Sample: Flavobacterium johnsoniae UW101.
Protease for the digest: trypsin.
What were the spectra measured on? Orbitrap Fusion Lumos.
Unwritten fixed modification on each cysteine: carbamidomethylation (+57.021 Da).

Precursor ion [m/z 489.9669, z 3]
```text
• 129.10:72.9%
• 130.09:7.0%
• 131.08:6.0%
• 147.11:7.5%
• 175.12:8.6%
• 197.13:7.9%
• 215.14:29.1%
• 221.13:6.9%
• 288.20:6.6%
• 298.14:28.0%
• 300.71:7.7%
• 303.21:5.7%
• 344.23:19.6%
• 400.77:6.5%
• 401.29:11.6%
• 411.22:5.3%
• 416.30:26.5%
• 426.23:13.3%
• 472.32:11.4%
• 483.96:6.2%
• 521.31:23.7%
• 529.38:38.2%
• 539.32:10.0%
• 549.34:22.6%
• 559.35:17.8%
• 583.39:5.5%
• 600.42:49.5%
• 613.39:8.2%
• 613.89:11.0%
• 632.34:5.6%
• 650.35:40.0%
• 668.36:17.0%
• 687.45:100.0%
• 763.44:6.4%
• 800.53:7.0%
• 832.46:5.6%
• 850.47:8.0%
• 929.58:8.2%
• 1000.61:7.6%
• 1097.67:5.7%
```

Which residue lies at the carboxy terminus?
K, lysine.

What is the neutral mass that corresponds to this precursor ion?
The expression (m/z − 1.00728) × 3 evaluates to 1466.879 Da.

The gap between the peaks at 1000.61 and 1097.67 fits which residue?
The gap equals 97.06 and corresponds to proline (P), which has a residue mass of 97.05.

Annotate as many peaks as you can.
y1 +K = 147.11; y2 +R = 303.21; y3 +L = 416.30; y4 +I = 529.38; y5 +A = 600.42; y5++ = 300.71; y6 +S = 687.45; y6++ = 344.23; y7 +I = 800.53; y7++ = 400.77; y8 +E = 929.58; y9 +A = 1000.61; y10 +P = 1097.67; y10++ = 549.34; y11++ +K = 613.39; b5 = 539.32; b6 +E = 668.36; y1-H2O = 129.10; y1-NH3 = 130.09; y5-NH3 = 583.39; b5-H2O = 521.31; b6-H2O = 650.35; b7-H2O = 763.44; b8-H2O = 850.47; a2 = 215.14; prec-H2O+++ = 483.96; int(PAE) = 298.14; int(PAEI) = 411.22; int(KPAE) = 426.23; y11++ 13C = 613.89

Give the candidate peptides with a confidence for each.
EIKPAEISAILRK
Estimated probability: 99%